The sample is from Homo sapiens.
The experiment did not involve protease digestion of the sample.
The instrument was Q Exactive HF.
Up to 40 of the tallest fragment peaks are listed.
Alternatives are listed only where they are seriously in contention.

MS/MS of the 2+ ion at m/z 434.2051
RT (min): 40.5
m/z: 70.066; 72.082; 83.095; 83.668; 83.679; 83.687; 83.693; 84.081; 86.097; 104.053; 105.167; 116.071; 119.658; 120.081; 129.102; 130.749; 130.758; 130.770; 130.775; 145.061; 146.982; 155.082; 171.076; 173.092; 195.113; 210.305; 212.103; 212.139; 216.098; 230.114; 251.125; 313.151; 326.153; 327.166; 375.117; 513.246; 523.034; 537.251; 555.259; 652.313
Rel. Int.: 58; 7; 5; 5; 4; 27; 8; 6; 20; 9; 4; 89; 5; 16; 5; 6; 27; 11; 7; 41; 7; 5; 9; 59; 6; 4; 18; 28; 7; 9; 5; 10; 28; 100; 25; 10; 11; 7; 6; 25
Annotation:
y1 +P	116.071
y2 +G	173.092
y3 +G	230.114
y4 +P	327.166
y6 +PM	555.259
y7 +P	652.313
b2 +SG	145.061
b3 +A	216.098
b4 +P	313.151
y2-H2O	155.082
y3-H2O	212.103
internal-PP	195.113
internal-PPM	326.153
internal-PPMPGG	537.251
immonium P	70.066
immonium M	104.053
Rank 1: SGAPPMPGGP
Confidence: 0.99
Modifications: none | Chemical formula: C37H58N10O12S | Calculated monoisotopic mass: 866.3956 Da | Precursor error: +0.0 ppm | Explained intensity: 64% | Bond coverage: 7 of 9 | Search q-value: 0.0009 | Protein match: MAPK-interacting and spindle-stabilizing protein-like (MAPK1IP1L, Q8NDC0) | Location: 232-241 | Taxon: Homo sapiens